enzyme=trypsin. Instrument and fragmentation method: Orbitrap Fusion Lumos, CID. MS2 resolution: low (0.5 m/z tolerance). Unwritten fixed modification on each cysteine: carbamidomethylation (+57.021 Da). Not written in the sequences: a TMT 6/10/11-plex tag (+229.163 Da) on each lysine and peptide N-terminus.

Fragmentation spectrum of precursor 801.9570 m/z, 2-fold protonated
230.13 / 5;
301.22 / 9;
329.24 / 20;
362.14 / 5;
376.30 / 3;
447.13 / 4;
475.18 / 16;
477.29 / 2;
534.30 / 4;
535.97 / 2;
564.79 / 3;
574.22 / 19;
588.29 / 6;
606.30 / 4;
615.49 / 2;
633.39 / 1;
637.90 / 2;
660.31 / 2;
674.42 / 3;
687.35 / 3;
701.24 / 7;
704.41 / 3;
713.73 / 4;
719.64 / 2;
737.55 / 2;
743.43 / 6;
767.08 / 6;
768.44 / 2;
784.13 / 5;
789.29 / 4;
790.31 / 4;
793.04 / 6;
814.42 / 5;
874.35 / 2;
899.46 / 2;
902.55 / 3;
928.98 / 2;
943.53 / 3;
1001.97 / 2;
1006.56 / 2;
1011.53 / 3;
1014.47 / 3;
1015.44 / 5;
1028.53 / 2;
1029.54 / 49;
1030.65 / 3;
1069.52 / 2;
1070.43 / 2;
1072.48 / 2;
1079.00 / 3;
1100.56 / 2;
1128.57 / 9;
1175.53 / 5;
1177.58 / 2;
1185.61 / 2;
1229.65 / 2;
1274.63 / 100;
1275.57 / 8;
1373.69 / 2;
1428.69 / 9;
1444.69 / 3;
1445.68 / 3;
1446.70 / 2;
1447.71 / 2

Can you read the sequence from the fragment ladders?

Precursor at m/z 801.9570 and 2+, hence neutral mass 1601.899 Da.

Beginning at water plus a proton (19.018), read the y ions from the C-terminus:
y? 588.29: +569.27 = an unassigned stretch
y? 701.24: +112.95 = L/I
y? 814.42: +113.18 = L/I
y? 943.53: +129.11 = E
y? 1014.47: +70.94 = A
y? 1177.58: +163.11 = Y
y? 1274.63: +97.05 = P
Remaining mass between the last y ion and MH+: 328.28 = V with the terminal +229.16

b ladder from the N-terminus, baseline proton = 1.007:
b1 329.24: +328.23 = V with the terminal +229.16
b? 789.29: +460.05 = an unassigned stretch
b? 902.55: +113.26 = L/I
b? 1015.44: +112.89 = L/I
b? 1072.48: +57.04 = G
b? 1185.61: +113.13 = L/I
b? 1428.69: +243.08 = possibly D + Q, or E + N, or G + W, or R + S
Subtracting water and the last b ion from MH+: 156.21 = R

From these steps alone: VPYAELLGL[243.08]R. I and L are not distinguished.

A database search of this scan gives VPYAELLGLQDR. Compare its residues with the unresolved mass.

QD accounts for the 243.08 gap (calc. 243.086).
Peptide mass: 1601.898 Da (calculated).

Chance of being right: 95%
Fragment annotation: 588.29: y5 | 701.24: y6 | 814.42: y7 | 943.53: y8 | 1014.47: y9 | 1177.58: y10 | 1274.63: y11 | 637.90: y11^2+ | 329.24: b1 | 789.29: b5 | 902.55: b6 | 1015.44: b7 | 1072.48: b8 | 1185.61: b9 | 1428.69: b11 | 301.22: a1 | 793.04: precursor-18^2+ | 1275.57: y11 M+1